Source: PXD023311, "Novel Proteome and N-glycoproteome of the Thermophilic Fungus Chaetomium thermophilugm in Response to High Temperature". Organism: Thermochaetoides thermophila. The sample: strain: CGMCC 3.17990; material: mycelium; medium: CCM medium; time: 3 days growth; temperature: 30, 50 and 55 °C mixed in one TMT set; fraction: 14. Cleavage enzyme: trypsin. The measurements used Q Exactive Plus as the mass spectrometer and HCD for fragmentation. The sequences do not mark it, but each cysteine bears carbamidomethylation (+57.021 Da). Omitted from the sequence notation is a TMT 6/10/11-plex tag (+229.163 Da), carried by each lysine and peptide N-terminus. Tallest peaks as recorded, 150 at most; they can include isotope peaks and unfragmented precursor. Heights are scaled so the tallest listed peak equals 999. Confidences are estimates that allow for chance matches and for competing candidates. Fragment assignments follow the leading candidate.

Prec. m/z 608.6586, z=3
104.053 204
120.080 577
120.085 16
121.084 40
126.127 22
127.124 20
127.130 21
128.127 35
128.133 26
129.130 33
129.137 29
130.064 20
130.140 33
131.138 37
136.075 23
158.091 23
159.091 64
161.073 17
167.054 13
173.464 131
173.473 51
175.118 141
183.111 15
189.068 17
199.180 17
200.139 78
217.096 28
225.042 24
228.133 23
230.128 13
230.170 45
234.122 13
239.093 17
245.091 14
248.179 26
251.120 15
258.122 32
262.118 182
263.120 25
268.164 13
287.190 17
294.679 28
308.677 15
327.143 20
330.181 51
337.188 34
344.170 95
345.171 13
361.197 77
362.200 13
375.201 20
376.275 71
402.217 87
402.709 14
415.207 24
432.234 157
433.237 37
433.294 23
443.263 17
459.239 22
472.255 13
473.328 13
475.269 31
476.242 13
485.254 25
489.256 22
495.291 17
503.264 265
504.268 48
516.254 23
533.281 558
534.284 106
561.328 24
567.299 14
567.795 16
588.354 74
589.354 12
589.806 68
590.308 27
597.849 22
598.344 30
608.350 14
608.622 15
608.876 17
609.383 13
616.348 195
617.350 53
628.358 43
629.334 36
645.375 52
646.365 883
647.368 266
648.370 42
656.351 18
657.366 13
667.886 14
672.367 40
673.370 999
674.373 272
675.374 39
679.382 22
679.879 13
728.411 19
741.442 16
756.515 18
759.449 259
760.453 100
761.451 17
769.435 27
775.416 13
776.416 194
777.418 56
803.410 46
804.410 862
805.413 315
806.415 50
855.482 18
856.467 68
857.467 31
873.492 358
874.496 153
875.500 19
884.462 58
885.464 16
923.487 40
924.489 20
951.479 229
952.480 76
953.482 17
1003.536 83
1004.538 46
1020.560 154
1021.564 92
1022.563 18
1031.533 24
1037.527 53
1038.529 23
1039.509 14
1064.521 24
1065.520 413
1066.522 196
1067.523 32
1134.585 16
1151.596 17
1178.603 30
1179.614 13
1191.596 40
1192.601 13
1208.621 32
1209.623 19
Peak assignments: y1 +R (175.118) | y2 +W (361.197) | y3 +A (432.234) | y4 +T (533.281) | y5 +L (646.365) | y6 +I (759.449) | y7 +N (873.492) | y8 +F (1020.560) | y9 +M (1151.596) | y10 +G (1208.621) | b1 +G (287.190) | b2 +D (402.217) | b3 +T (503.264) | b4 +I (616.348) | b5 +G (673.370) | b6 +M (804.410) | b7 +F (951.479) | b8 +N (1065.520) | b9 +I (1178.603) | y1-NH3 (158.091) | y2-NH3 (344.170) | y3-NH3 (415.207) | y4-NH3 (516.254) | y5-H2O (628.358) | y5-NH3 (629.334) | y6-H2O (741.442) | y7-H2O (855.482) | y7-NH3 (856.467) | y8-NH3 (1003.536) | y9-H2O++ (567.299) | y9-NH3++ (567.795) | y10-NH3 (1191.596) | b3-H2O (485.254) | a3 (475.269) | a4 (588.354) | a5 (645.375) | a6 (776.416) | a7 (923.487) | a8 (1037.527) | int. GM-CO (161.073) | int. GM (189.068) | int. NI-CO (200.139) | int. NI (228.133) | int. AW-CO (230.128) | int. FN-CO (234.122) | int. AW (258.122) | int. FN (262.118) | int. FNI (375.201) | int. LTAW (472.255) | imm M (104.053) | imm F (120.080) | imm W (159.091) | cleaved tag (230.170) | reporter (126.127) | reporter (127.124) | reporter (127.130) | reporter (128.127) | reporter (128.133) | reporter (129.130) | reporter (129.137) | reporter (130.140) | reporter (131.138) | imm F iso1 (121.084) | int. FN iso1 (263.120) | y2-NH3 iso1 (345.171) | y2 iso1 (362.200) | y3 iso1 (433.237) | b3 iso1 (504.268) | y4 iso1 (534.284) | a4 iso1 (589.354) | b4 iso1 (617.350) | y5 iso1 (647.368) | y5 iso2 (648.370) | b5 iso1 (674.373) | b5 iso2 (675.374) | y6 iso1 (760.453) | y6 iso2 (761.451) | a6 iso1 (777.418) | b6 iso1 (805.413) | b6 iso2 (806.415) | y7-NH3 iso1 (857.467) | y7 iso1 (874.496) | y7 iso2 (875.500) | a7 iso1 (924.489) | b7 iso1 (952.480) | b7 iso2 (953.482) | y8-NH3 iso1 (1004.538) | y8 iso1 (1021.564) | y8 iso2 (1022.563) | a8 iso1 (1038.529) | b8 iso1 (1066.522) | b8 iso2 (1067.523) | b9 iso1 (1179.614) | y10-NH3 iso1 (1192.601) | y10 iso1 (1209.623)
Likeliest peptide: GDTIGMFNILTAWR, 99%
Formula: C80[13C]4H131N20[15N]O22S; Precursor error: -3.5 ppm; Matched intensity: 88%; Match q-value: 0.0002; Source protein: Major facilitator superfamily (MFS) profile domain-containing protein (CTHT_0042430, G0SAI7); Protein's organism: Chaetomium thermophilum; Order not shown by the fragments: none